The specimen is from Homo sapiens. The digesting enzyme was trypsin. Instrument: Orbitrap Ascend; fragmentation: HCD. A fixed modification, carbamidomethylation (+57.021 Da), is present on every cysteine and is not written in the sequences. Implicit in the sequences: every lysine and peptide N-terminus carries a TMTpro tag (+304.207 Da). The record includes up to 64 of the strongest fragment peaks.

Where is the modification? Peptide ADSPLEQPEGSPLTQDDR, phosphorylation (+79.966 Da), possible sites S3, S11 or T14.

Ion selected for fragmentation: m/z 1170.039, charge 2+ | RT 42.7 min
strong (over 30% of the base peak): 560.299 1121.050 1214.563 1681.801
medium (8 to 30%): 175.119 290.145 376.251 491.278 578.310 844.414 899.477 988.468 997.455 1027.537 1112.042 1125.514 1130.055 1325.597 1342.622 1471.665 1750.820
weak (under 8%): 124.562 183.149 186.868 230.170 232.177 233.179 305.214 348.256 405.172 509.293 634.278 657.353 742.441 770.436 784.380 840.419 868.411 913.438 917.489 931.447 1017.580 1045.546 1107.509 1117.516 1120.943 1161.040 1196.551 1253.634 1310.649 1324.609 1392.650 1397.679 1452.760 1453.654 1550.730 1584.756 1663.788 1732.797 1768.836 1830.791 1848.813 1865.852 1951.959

S3 fits y(9) at 988.468, y(11) at 1214.563 and y(15) at 1681.801; the alternative, S11, fails to. S3, not T14, is consistent with y(9) at 988.468, y(11) at 1214.563 and y(15) at 1681.801. It sits on S3: ADS[Phospho]PLEQPEGSPLTQDDR.

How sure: confident
Fragment annotation: y(1) 175.119 | y(2) 290.145 | whole tag 305.214 | a(1) 348.256 | b(1) 376.251 | y(3) 405.172 | b(2) 491.278 | b(3)-98 560.299 | y(5) 634.278 | b(4)-98 657.353 | b(5)-98 770.436 | a(5) 840.419 | y(7) 844.414 | b(5) 868.411 | b(6)-98 899.477 | y(8)-18 913.438 | y(8) 931.447 | y(9) 988.468 | b(6) 997.455 | b(7)-98 1027.537 | b(7)-18 1107.509 | y(10) 1117.516 | p-98^2+ 1121.050 | b(7) 1125.514 | p-18^2+ 1161.040 | y(11)-18 1196.551 | y(11) 1214.563 | b(9)-98 1253.634 | b(10)-98 1310.649 | y(12)-18 1324.609 | y(12)-17 1325.597 | y(12) 1342.622 | b(11)-98 1397.679 | y(13)-18 1453.654 | y(13) 1471.665 | y(14) 1584.756 | y(15)-18 1663.788 | y(15) 1681.801 | y(16)-98 1750.820 | y(16)-18 1830.791 | y(16) 1848.813 | y(17)-98 1865.852 | b(16)-98 1951.959